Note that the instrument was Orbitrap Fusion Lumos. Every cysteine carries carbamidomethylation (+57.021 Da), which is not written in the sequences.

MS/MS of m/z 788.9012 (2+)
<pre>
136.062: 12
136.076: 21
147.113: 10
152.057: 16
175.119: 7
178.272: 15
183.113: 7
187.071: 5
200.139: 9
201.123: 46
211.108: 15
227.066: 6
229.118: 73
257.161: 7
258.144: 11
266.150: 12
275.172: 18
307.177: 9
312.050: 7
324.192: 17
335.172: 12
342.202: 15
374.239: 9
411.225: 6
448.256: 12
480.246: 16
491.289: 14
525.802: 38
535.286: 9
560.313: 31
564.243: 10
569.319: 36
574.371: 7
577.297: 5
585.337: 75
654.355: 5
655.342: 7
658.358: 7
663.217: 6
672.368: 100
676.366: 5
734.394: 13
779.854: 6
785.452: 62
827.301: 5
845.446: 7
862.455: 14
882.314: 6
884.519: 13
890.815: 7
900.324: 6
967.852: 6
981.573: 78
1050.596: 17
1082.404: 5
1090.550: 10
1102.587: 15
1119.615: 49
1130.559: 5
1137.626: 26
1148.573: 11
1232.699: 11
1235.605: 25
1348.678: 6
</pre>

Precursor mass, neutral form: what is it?
1575.788 Da. Working: subtract the proton mass 1.00728 from the m/z, then multiply by 2.

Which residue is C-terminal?
Residue: lysine (K).

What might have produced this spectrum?
EVLSS[+79.9663]PVLSPNVQK, confident

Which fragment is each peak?
147.113 (y1 +K) | 275.172 (y2 +Q) | 374.239 (y3 +V) | 585.337 (y5 +PN) | 672.368 (y6 +S) | 785.452 (y7 +L) | 884.519 (y8 +V) | 981.573 (y9 +P) | 491.289 (y9 2+) | 1148.573 (y10 +S[+79.9663]) | 1235.605 (y11 +S) | 1348.678 (y12 +L) | 229.118 (b2 +EV) | 342.202 (b3 +L) | 257.161 (y2-H2O) | 258.144 (y2-NH3) | 654.355 (y6-H2O) | 655.342 (y6-NH3) | 1050.596 (y10-H3PO4) | 1130.559 (y10-H2O) | 525.802 (y10-H3PO4 2+) | 1137.626 (y11-H3PO4) | 569.319 (y11-H3PO4 2+) | 211.108 (b2-H2O) | 324.192 (b3-H2O) | 411.225 (b4-H2O) | 201.123 (a2)